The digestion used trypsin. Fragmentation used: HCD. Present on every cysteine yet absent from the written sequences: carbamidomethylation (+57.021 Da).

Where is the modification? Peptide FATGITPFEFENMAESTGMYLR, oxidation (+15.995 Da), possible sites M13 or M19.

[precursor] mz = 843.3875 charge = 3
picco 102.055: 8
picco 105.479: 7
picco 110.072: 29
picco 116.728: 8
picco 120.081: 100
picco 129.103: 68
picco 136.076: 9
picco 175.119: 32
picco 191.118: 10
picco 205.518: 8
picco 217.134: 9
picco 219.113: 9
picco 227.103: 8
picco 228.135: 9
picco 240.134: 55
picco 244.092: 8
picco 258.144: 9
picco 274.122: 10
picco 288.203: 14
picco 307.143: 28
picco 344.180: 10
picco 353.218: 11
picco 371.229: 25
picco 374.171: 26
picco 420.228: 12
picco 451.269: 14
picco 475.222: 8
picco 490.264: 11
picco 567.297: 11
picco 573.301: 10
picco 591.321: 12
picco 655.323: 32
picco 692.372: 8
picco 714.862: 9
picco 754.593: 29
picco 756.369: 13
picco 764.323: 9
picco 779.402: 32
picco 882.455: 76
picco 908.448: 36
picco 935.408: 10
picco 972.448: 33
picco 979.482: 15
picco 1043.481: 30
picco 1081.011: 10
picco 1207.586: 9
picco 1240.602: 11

The modification is assigned to M19: FATGITPFEFENMAESTGM[Oxidation]YLR. A fit to y5 at 655.323, y8 at 972.448 and y9 at 1043.481 is obtained with M19 and not with M13.

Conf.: 0.99
Fragment assignments: 120.081 [imm(F)], 908.448 [y8-CH4SO], 972.448 [y8], 175.119 [y1], 655.323 [y5], 779.402 [y7-CH4SO], 1043.481 [y9], 374.171 [int PFE], 979.482 [y9-CH4SO], 451.269 [y3], 288.203 [y2], 756.369 [y6], 591.321 [b6], 490.264 [b5], 1240.602 [b11], 573.301 [b6-H2O], 191.118 [a2], 136.076 [imm(Y)], 219.113 [b2], 764.323 [int PFEFEN], 692.372 [y6-CH4SO], 475.222 [int TPFE], 102.055 [imm(E)]